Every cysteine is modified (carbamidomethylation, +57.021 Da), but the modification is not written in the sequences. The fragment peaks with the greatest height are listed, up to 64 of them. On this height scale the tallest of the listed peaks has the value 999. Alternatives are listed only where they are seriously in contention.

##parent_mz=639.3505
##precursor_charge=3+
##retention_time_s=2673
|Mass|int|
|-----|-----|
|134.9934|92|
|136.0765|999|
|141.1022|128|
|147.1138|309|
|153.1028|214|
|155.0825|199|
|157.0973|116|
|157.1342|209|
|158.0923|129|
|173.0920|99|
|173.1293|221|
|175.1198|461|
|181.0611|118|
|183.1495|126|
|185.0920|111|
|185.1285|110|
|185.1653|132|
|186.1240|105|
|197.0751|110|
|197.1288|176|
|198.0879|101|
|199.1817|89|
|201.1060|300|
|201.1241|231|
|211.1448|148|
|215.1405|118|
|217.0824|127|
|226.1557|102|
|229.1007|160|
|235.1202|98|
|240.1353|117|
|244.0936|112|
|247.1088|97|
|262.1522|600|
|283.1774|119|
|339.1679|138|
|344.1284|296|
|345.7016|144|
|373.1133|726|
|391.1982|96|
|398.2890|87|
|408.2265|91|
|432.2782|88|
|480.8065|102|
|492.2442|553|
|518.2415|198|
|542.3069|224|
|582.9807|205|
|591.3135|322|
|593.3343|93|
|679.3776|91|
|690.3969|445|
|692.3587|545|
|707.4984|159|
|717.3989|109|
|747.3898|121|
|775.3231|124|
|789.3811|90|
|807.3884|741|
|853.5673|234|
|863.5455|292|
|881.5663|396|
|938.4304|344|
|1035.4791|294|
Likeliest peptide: IKRPLVSSPMDTVTESR - likely; else IKRPIVSSPMDTVTESR - unlikely
Observed mass: 1915.030 Da
Peak identities, taking the likeliest candidate:
  158.0923 y(1)-NH3
  175.1198 y(1)
  262.1522 y(2)
  344.1284 int(PMD)
  391.1982 y(3)
  398.2890 b(3)
  432.2782 b(8)-H2O^2
  480.8065 b(9)-H2O^2
  492.2442 y(4)
  518.2415 y(9)^2
  591.3135 y(5)
  692.3587 y(6)
  707.4984 b(6)
  789.3811 y(7)-H2O
  807.3884 y(7)
  853.5673 a(8)
  863.5455 b(8)-H2O
  881.5663 b(8)
  938.4304 y(8)
  1035.4791 y(9)

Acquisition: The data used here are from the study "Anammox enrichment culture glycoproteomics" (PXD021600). The study's record names Candidatus Kuenenia stuttgartensis and Candidatus Brocadia sapporoensis. Sample conditions: material: enrichment culture biomass. Protein cleavage by trypsin. MS instrument: Q Exactive | fragmentation: HCD.